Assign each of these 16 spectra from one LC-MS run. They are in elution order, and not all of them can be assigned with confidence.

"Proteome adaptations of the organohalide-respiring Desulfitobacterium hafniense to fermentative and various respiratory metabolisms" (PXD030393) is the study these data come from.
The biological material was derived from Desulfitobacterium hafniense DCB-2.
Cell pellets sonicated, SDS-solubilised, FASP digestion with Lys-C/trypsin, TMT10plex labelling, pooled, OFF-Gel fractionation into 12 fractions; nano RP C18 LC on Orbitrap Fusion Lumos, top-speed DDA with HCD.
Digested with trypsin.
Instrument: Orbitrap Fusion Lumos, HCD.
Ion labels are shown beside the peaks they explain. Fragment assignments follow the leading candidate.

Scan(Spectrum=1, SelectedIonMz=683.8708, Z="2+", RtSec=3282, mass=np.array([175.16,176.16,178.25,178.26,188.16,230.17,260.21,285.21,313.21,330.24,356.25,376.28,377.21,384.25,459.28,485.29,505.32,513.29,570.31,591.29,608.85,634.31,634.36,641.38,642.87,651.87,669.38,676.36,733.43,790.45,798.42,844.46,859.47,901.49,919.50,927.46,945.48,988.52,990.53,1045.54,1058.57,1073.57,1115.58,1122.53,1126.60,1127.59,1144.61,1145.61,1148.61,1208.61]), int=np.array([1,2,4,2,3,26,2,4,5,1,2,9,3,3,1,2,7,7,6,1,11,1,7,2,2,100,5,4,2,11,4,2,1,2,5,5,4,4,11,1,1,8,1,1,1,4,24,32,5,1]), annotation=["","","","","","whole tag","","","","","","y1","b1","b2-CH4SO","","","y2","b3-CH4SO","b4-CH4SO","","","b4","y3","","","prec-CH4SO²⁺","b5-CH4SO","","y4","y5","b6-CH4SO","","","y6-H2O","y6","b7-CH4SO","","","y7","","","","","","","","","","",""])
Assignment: [+229.1629]-M[+15.9949]AQ[+0.9840]GVEEK[+229.1629]
Conf.: very high

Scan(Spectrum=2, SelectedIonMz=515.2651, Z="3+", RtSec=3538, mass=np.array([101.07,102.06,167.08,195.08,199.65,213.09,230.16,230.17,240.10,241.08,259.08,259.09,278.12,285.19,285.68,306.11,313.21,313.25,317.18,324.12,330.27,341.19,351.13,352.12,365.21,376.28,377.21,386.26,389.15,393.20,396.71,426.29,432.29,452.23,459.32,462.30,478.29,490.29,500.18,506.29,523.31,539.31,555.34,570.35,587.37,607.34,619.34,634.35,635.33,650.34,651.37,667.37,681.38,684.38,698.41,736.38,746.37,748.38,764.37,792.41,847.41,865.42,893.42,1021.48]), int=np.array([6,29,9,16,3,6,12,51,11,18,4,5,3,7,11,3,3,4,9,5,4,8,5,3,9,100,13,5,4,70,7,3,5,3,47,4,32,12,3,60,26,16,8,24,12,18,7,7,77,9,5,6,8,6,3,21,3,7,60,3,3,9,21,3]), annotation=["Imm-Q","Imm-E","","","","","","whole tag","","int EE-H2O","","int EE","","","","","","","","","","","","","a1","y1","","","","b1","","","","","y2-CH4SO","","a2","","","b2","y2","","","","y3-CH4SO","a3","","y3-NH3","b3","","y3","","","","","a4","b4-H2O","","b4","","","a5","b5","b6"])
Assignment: [+229.1629]-M[+31.9898]IEEEQM[+15.9949]K[+229.1629]
Conf.: high

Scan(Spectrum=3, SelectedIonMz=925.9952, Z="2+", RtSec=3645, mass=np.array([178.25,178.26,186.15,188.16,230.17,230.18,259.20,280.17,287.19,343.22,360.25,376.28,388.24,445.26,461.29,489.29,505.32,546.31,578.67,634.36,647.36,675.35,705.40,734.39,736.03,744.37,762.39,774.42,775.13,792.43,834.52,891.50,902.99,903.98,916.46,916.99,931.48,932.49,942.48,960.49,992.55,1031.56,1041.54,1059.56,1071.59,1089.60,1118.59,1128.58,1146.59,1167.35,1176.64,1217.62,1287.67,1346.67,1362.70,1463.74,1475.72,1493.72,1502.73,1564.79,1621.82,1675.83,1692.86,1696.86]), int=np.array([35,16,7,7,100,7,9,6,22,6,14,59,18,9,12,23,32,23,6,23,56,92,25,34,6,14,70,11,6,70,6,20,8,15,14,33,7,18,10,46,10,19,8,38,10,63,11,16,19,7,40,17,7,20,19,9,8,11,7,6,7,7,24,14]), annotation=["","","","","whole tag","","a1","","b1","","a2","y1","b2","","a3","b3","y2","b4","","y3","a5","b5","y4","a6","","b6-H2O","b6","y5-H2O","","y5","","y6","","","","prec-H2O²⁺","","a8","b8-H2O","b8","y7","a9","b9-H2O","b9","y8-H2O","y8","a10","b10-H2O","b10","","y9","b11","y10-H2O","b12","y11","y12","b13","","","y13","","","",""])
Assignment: [+229.1629]-GTTGESPTVSAEEK[+229.1629]
Conf.: very high

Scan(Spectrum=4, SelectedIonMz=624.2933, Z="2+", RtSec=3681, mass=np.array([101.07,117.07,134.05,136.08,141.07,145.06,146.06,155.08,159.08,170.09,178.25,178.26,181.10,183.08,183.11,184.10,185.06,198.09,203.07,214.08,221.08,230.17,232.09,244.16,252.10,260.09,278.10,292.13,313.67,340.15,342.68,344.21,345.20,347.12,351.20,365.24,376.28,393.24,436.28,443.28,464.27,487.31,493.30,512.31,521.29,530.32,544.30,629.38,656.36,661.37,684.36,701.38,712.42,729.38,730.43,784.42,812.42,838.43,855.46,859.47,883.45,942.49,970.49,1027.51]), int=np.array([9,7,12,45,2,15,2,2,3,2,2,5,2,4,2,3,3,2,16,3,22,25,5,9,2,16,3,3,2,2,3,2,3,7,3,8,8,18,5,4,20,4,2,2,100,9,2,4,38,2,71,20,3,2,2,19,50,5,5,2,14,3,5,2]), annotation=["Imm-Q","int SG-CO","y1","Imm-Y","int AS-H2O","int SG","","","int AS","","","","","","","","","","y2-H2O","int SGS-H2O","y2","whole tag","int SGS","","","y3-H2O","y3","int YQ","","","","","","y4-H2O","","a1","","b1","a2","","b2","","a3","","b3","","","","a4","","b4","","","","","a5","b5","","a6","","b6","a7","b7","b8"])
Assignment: [+229.1629]-YAGYQASGSD
Conf.: very high

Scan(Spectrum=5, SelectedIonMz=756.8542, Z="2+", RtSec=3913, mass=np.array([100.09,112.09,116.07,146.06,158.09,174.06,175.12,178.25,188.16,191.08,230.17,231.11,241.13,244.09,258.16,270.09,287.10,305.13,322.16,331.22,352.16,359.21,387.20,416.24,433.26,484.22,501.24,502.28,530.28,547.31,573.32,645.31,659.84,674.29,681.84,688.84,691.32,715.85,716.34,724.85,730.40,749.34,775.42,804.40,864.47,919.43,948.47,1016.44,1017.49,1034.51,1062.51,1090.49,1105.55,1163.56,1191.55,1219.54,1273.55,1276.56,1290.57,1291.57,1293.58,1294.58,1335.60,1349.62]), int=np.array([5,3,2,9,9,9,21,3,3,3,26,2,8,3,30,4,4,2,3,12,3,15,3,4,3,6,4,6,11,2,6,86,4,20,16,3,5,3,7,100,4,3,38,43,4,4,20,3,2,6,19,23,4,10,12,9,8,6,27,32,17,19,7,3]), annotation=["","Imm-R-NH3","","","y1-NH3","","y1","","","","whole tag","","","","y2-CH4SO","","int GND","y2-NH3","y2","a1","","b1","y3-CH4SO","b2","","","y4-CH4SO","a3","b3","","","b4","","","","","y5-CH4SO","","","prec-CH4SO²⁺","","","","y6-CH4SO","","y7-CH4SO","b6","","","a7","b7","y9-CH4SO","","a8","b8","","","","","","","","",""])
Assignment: [+229.1629]-EGNDLW[+3.9949]NEM[+15.9949]R
Conf.: high

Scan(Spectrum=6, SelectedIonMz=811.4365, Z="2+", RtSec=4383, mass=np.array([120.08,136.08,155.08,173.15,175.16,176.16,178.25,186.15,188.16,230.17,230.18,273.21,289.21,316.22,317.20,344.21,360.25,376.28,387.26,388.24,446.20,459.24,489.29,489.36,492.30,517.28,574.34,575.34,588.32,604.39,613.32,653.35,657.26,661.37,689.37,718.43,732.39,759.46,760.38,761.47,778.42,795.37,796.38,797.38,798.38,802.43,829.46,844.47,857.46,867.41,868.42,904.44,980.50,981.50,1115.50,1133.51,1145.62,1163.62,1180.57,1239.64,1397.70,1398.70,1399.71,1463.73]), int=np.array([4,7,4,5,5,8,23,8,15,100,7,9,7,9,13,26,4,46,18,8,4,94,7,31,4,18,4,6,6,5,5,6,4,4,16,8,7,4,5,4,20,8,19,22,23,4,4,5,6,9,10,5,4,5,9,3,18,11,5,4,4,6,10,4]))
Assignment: not identified

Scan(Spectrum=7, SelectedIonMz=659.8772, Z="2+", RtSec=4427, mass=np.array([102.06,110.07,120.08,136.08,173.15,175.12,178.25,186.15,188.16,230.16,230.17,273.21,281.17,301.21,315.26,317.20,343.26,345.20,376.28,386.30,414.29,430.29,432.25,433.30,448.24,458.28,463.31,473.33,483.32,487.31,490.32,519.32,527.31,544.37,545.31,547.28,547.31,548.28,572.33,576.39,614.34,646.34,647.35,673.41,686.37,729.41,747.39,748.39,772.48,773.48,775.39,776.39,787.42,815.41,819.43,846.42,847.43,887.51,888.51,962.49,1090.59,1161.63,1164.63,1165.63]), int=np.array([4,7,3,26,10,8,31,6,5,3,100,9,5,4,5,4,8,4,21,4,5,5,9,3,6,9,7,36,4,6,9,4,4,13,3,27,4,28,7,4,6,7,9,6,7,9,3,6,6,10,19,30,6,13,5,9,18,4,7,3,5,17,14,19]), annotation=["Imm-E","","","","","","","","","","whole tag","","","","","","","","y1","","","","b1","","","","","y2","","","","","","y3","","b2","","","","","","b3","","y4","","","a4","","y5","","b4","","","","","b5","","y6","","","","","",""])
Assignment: [+229.1629]-W[+15.9949]DVEAPK[+229.1629]
Conf.: high

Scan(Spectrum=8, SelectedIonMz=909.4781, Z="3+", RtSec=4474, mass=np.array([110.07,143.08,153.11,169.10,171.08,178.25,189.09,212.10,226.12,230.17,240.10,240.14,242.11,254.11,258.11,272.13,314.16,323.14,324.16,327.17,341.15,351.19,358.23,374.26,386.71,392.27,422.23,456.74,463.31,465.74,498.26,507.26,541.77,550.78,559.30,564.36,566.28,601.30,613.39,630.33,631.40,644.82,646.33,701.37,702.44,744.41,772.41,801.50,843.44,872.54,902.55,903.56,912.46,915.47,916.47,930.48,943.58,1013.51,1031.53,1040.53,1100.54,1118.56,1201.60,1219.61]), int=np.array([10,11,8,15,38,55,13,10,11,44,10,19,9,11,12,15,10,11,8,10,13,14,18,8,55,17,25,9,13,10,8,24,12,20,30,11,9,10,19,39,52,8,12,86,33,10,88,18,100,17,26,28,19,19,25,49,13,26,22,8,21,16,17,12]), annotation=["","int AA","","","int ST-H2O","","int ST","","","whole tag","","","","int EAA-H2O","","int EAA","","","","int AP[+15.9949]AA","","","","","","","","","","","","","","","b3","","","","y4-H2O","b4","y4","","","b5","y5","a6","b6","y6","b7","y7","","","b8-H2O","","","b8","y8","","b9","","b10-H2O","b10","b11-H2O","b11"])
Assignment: [+229.1629]-AEEAAAASTSTSTSTSTAAVAP[+15.9949]AAK[+229.1629]
Conf.: very low

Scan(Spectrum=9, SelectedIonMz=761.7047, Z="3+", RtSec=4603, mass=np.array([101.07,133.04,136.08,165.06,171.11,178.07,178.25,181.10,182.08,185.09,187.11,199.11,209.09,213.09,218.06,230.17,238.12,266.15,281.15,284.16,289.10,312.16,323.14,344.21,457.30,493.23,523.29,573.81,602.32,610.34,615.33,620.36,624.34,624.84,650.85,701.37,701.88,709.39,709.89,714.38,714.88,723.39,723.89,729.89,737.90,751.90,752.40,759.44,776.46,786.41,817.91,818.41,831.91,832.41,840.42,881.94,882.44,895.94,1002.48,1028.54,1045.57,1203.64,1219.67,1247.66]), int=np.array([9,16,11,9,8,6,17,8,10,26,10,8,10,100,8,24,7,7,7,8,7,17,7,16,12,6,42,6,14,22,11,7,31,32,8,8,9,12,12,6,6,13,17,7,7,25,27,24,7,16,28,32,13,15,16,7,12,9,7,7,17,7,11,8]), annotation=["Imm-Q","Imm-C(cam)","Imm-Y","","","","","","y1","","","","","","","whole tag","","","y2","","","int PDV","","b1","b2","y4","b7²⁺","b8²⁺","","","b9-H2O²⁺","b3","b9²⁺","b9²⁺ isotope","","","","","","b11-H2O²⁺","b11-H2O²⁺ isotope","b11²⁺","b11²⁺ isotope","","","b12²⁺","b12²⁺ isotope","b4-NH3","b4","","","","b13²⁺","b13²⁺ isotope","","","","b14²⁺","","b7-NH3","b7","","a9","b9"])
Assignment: [+229.1629]-NIYRPGDTTPTGC[+57.0215]QPDVY
Conf.: very high

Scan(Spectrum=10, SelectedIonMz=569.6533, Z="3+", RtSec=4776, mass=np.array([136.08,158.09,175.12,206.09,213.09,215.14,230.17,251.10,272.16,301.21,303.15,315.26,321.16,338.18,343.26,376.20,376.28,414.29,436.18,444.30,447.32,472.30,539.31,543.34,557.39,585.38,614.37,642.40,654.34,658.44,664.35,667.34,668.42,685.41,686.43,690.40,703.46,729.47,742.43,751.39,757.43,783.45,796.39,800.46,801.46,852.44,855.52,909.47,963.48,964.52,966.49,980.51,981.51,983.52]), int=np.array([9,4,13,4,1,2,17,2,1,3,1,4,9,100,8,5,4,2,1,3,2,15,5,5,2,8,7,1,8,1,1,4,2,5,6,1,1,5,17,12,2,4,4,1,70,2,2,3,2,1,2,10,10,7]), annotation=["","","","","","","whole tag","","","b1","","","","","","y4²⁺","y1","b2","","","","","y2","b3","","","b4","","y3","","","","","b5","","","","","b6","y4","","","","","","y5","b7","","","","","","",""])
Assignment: [+229.1629]-AIEAAGITPDM[+31.9898]K[+229.1629]
Conf.: high

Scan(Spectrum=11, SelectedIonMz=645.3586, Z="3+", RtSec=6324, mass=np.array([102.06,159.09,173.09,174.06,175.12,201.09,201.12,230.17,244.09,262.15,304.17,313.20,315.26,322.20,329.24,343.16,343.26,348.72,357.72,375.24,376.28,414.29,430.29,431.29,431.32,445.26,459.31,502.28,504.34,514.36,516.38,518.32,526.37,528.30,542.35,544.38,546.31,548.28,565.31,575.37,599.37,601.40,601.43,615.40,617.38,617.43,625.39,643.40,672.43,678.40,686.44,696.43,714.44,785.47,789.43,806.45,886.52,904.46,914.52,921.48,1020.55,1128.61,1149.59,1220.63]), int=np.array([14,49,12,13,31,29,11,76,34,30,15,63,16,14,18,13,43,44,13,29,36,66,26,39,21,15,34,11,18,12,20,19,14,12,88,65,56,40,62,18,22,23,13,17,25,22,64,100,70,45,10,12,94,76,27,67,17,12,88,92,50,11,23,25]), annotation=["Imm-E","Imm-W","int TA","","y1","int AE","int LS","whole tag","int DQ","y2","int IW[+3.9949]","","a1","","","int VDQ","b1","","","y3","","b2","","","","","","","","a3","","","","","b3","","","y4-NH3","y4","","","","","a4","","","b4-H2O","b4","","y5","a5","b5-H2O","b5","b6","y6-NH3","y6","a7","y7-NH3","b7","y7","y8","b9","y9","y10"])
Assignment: [+229.1629]-IAQTAAEVDQIW[+3.9949]LSR
Conf.: high

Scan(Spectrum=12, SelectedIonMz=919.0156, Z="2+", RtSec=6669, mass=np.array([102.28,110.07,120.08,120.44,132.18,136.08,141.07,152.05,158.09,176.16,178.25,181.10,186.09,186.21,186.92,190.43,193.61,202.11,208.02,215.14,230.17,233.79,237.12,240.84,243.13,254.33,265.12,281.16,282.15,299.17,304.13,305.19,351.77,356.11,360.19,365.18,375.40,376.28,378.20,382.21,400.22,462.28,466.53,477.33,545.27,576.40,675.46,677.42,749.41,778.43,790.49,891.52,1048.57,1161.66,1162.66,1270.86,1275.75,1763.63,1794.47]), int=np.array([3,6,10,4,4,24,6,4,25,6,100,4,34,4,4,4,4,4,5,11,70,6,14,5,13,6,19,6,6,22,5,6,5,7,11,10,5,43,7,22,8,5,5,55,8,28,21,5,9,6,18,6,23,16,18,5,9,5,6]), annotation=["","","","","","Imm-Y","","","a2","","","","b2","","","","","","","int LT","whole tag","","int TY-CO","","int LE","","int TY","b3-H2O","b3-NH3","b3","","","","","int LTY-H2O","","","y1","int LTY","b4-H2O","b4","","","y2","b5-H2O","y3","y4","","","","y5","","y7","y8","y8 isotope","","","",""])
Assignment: NALTYLLEEDVVTK[+229.1629]
Conf.: very high

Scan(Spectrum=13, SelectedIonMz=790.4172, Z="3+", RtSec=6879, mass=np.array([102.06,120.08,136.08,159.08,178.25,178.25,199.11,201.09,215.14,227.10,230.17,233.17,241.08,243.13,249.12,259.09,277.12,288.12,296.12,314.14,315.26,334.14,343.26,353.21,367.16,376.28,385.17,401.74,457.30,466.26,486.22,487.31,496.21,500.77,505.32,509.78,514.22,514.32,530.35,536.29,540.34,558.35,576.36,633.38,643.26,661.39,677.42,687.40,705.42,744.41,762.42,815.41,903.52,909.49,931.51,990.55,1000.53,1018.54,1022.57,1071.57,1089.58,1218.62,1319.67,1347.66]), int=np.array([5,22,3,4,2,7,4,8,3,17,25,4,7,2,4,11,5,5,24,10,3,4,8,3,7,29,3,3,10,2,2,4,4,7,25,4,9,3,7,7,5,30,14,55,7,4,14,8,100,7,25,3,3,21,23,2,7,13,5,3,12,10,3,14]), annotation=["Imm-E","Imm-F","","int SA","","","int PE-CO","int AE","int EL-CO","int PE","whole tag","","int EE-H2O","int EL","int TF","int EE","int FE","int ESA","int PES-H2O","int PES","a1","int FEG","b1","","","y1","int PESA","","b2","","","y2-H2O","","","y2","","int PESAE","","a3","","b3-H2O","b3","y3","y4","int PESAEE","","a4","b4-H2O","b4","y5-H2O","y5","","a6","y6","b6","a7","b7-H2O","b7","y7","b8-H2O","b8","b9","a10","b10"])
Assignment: [+229.1629]-INTFPESAEELFEGAEK[+229.1629]
Conf.: very high

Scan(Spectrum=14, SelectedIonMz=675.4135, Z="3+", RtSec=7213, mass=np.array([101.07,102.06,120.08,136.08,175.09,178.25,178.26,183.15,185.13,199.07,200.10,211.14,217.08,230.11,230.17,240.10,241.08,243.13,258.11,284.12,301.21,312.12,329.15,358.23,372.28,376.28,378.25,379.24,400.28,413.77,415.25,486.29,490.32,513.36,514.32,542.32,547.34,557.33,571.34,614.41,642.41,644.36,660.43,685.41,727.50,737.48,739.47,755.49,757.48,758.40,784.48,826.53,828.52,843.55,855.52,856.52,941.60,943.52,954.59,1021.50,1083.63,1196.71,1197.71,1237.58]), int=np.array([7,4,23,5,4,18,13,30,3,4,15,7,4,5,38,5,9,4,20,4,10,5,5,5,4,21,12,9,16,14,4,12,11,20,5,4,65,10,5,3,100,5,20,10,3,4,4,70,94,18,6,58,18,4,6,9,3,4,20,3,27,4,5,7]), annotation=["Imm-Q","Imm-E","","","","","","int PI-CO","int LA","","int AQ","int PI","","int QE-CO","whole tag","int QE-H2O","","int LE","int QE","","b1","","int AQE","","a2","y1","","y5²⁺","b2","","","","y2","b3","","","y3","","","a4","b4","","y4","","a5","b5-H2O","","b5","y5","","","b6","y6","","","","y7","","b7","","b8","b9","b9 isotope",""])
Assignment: [+229.1629]-AVLELAQELAPIGNK[+229.1629]
Conf.: very high

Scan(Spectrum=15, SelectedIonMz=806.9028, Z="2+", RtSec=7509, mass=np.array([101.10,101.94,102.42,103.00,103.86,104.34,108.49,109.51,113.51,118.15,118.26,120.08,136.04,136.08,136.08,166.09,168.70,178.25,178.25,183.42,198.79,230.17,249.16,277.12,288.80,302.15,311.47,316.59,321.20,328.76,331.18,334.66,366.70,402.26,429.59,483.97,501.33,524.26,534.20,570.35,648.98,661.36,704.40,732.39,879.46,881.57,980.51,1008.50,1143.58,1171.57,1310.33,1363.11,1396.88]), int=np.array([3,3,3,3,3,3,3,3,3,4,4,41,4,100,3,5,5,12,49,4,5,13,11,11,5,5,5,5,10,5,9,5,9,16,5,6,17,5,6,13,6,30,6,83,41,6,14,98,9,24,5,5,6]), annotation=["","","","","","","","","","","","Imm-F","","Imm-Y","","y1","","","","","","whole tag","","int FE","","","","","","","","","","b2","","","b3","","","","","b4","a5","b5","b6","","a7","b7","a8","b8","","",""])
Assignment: [+229.1629]-TAVC[+57.0215]AFEYIYF
Conf.: very high

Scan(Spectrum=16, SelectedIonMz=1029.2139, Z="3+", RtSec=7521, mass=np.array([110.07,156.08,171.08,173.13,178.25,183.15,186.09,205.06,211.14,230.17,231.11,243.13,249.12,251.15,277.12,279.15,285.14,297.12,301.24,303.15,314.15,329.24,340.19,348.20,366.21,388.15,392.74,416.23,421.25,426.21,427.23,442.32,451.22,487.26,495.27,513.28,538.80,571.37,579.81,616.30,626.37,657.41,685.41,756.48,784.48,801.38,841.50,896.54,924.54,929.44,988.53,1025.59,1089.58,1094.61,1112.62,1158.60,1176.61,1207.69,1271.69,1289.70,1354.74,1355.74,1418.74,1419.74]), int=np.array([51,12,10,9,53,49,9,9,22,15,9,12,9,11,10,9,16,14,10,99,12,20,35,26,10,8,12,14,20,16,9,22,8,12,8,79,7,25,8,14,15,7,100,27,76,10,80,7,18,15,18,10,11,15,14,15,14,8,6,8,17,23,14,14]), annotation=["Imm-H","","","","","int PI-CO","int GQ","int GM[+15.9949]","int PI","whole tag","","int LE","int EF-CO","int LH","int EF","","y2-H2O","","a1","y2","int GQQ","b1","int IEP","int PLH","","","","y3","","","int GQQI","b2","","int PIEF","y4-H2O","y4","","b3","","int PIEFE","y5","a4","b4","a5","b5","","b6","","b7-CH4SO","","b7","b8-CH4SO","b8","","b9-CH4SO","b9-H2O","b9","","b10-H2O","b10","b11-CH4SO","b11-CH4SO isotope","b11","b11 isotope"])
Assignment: [+229.1629]-VLENVGM[+15.9949]TSIEPIEFEGQQIIPLHF
Conf.: very high